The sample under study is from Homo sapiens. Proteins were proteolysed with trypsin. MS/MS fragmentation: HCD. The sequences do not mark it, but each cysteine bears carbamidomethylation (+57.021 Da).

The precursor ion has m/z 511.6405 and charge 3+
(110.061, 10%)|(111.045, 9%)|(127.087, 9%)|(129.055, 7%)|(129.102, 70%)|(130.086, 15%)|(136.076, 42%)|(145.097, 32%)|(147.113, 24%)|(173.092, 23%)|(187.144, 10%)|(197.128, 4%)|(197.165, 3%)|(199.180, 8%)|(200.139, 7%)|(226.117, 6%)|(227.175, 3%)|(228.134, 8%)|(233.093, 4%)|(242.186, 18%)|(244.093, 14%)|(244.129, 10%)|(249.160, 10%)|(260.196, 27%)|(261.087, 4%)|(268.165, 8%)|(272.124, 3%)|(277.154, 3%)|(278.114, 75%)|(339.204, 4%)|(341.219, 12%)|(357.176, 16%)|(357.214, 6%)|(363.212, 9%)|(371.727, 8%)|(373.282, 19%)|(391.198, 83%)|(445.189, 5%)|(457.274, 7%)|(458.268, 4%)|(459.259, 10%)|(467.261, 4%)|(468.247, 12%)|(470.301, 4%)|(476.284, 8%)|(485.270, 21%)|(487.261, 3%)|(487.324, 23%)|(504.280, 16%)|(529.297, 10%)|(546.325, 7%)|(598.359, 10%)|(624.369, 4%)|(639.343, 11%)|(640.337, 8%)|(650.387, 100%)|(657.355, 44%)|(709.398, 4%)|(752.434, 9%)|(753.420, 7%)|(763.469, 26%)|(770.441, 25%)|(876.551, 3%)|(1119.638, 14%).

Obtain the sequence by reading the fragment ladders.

The 3+ precursor at m/z 511.6405 corresponds to a neutral mass of 1531.900 Da.

y-ion series, C-terminus onward, starting at 19.018 (water plus a proton):
y1 147.113: +128.095 = K
y2 260.196: +113.083 = L/I
y3 373.282: +113.086 = L/I
y4 487.324: +114.042 = N
y5 650.387: +163.063 = Y
y6 763.469: +113.082 = L/I
y7 876.551: +113.082 = L/I
y9 1119.638: +243.087 = possibly D + Q, or E + N, or G + W
Step from the last y ion to MH+: 413.27 = an unresolved gap

b ions: N-terminus first, starting mass one proton (1.007):
b2 173.092: +172.085 = possibly A + T
b? 529.297: +356.205 = an unresolved gap
b? 657.355: +128.058 = Q
b? 770.441: +113.086 = L/I

From b 173.092, y 1119.638 and the neutral mass: 241.18 = possibly K + L/I
From b 529.297, y 1119.638 and the neutral mass: 115.02 = D

Sequence with mass gaps: [172.085 Da][241.18 Da]DQLLYNLLK. I and L are not distinguished.

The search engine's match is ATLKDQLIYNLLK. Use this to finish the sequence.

AT accounts for the 172.085 gap (calc. 172.085).
LK accounts for the 241.18 gap (calc. 241.179).
Its calculated mass is 1531.897 Da, and the precursor gives 1531.900.

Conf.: secure, 99%
Labelled peaks: 147.11 [y1+], 260.20 [y2+], 373.28 [y3+], 187.14 [y3++], 487.32 [y4+], 650.39 [y5+], 763.47 [y6+], 876.55 [y7+], 1119.64 [y9+], 624.37 [y10++], 173.09 [b2+], 529.30 [b5+], 657.36 [b6+], 770.44 [b7+], 129.10 [y1-H2O+], 130.09 [y1-NH3+], 242.19 [y2-H2O+], 470.30 [y4-NH3+], 268.17 [b3-H2O+], 639.34 [b6-H2O+], 640.34 [b6-NH3+], 752.43 [b7-H2O+], 753.42 [b7-NH3+], 145.10 [a2+], 199.18 [internal-LI-CO], 200.14 [internal-NL-CO], 227.18 [internal-LI], 228.13 [internal-NL], 244.09 [internal-DQ], 244.13 [internal-KD], 249.16 [internal-IY-CO], 277.15 [internal-IY], 278.11 [internal-YN], 341.22 [internal-NLL], 357.18 [internal-DQL], 357.21 [internal-LKD], 391.20 [internal-IYN], 485.27 [internal-LKDQ], 504.28 [internal-LIYN], 136.08 [immonium Y]